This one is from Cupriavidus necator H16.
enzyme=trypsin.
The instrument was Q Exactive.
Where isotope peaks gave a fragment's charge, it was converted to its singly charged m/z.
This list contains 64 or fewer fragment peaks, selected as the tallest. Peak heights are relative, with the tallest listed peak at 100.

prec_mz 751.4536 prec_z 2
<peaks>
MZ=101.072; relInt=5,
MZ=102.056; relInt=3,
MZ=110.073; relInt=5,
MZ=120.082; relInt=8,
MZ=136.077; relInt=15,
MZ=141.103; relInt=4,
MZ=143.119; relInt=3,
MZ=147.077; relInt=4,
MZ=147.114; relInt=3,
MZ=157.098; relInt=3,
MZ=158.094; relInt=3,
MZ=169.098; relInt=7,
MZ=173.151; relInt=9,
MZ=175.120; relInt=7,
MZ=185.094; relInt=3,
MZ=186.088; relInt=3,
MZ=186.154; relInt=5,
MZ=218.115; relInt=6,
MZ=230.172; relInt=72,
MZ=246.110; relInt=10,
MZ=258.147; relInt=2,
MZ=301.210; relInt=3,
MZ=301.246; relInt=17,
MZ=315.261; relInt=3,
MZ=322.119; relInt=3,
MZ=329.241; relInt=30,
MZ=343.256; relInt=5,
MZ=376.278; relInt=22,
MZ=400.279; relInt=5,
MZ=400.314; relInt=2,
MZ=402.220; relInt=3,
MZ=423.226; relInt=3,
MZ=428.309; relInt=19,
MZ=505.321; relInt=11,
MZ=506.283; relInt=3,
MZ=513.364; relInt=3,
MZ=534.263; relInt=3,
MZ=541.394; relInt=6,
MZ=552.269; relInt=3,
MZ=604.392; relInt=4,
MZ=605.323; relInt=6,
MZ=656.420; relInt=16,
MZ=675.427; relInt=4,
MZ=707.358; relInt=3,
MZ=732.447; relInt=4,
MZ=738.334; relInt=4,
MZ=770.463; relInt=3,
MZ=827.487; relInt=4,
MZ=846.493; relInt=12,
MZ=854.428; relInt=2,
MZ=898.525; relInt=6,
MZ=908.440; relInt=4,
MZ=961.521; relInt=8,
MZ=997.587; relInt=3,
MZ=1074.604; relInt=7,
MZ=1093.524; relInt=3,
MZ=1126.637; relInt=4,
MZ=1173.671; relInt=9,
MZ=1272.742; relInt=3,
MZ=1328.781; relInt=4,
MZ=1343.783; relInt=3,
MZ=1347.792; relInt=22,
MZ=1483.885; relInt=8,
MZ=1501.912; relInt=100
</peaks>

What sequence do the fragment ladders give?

Precursor neutral mass is 1500.893 Da (m/z 751.4536, charge state 2+).

Here is the y series, read from the C-terminus and starting from water plus a proton (19.018):
y1 376.278: +357.260 = K(+229.16)
y2 505.321: +129.043 = E
y3 604.392: +99.071 = V
y4 675.427: +71.035 = A
y5 732.447: +57.020 = G
y6 846.493: +114.046 = N
y7 961.521: +115.028 = D
y8 1074.604: +113.083 = L/I
y9 1173.671: +99.067 = V
Subtract the last y ion from the whole peptide (MH+): 328.23 = V with the terminal +229.16

In the b series, reading runs from the N-terminus and begins at a proton (1.007):
b1 329.241: +328.234 = V with the terminal +229.16
b2 428.309: +99.068 = V
b3 541.394: +113.085 = L/I
b4 656.420: +115.026 = D
b5 770.463: +114.043 = N
b6 827.487: +57.024 = G
b7 898.525: +71.038 = A
b8 997.587: +99.062 = V
b9 1126.637: +129.050 = E
Step from the final b ion to the whole peptide (MH+ - H2O): 357.25 = K(+229.16)

The match is [TMT6plex]-VVIDNGAVEK[TMT6plex] (calculated mass 1500.892 Da). The steps do not tell L from I, so the letters chosen there are not shown by the ladders.

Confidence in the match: 99%
Annotated peaks: {"y(1) +K[TMT6plex]": 376.28, "y(2) +E": 505.32, "y(3) +V": 604.39, "y(4) +A": 675.43, "y(5) +G": 732.45, "y(6) +N": 846.49, "y(7) +D": 961.52, "y(8) +I": 1074.60, "y(9) +V": 1173.67, "b(1) +[TMT6plex]-V": 329.24, "b(2) +V": 428.31, "b(3) +I": 541.39, "b(4) +D": 656.42, "b(5) +N": 770.46, "b(6) +G": 827.49, "b(7) +A": 898.53, "b(8) +V": 997.59, "b(9) +E": 1126.64, "a(1)": 301.25, "a(2)": 400.31, "precursor": 1501.91, "Imm-E": 102.06, "intact tag": 230.17}